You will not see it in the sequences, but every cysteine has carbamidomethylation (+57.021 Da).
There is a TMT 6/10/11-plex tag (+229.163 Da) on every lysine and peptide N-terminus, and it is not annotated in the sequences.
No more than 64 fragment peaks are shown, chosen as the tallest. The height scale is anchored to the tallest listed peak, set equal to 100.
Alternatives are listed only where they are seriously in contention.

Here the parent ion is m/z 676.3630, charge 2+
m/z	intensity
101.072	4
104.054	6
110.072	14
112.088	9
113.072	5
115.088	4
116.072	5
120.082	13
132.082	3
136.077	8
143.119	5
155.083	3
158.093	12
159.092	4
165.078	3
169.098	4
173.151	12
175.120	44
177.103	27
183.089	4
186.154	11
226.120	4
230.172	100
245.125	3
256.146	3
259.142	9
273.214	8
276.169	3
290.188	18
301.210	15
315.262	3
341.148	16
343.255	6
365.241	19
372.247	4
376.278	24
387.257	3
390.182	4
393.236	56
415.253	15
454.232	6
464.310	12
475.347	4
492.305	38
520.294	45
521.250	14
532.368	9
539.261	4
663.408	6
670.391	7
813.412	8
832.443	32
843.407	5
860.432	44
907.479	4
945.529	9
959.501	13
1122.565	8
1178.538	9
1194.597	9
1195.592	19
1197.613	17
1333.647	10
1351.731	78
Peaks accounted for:
175.120,y1
276.169,y2
520.294,y4
860.432,y8
959.501,y9
393.236,b1
492.305,b2
832.443,b6
945.529,b7
158.093,y1-NH3
259.142,y2-NH3
390.182,y3-NH3
843.407,y8-NH3
365.241,a1
464.310,a2
1351.731,prec
226.120,int(PGA)
341.148,int(PGAD)
454.232,int(PGADI)
104.054,Imm-M
112.088,Imm-R-NH3
136.077,Imm-Y
230.172,cleaved tag
Proposed sequence: YVPGADIMTR
Confidence: 0.99
Other candidates: nothing close
Formula: C57[13C]4H99N14[15N]O17S
Calculated mass: 1350.7169 Da
Precursor error: -4.0 ppm
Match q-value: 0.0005
From protein: Efflux pump membrane transporter (acrB6, Q0K6E6)
Taxon: Cupriavidus necator

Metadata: organism=Cupriavidus necator H16. Sample details: strain: H16; material: cells. The proteins underwent trypsin digestion. Acquisition was done on Q Exactive. Where isotope peaks gave a fragment's charge, it was converted to its singly charged m/z.